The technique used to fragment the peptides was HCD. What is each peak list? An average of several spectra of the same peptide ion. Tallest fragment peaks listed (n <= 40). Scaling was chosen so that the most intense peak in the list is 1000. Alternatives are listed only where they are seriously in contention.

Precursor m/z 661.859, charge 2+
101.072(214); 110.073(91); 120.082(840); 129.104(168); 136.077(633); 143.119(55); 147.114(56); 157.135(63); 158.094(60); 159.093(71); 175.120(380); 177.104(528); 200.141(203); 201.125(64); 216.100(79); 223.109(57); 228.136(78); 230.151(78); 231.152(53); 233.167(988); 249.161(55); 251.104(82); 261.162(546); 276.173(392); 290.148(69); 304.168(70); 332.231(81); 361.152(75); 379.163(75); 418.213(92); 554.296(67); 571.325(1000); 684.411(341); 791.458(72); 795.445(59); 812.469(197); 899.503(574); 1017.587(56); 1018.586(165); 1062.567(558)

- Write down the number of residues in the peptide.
  Its length is 11 residues.

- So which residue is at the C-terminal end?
  Arginine, written R.

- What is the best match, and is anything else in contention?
  FLYSQLPAIDR
Confidence in the match: 99%

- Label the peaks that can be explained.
  m/z 571.33: y5
m/z 233.17: a2
m/z 120.08: imm. F
m/z 136.08: imm. Y
m/z 899.50: y8
m/z 1062.57: y9
m/z 261.16: b2
m/z 175.12: y1
m/z 684.41: y6
m/z 101.07: imm. Q
m/z 812.47: y7
m/z 251.10: int YS
m/z 216.10: int SQ
m/z 361.15: int YSQ-H2O
m/z 379.16: int YSQ
m/z 290.15: y2
m/z 554.30: y5-NH3
m/z 158.09: y1-NH3
m/z 795.45: y7-NH3
m/z 223.11: int YS-CO

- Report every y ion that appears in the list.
  y1, y2, y5, y6, y7, y8 and y9.

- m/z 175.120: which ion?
  The ion y1 accounts for m/z 175.120: the last residue (R), charge 1+.

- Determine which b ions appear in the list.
  b2.

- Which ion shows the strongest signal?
  The m/z 571.325 peak is y5, meaning the last 5 residues (PAIDR), charge 1+.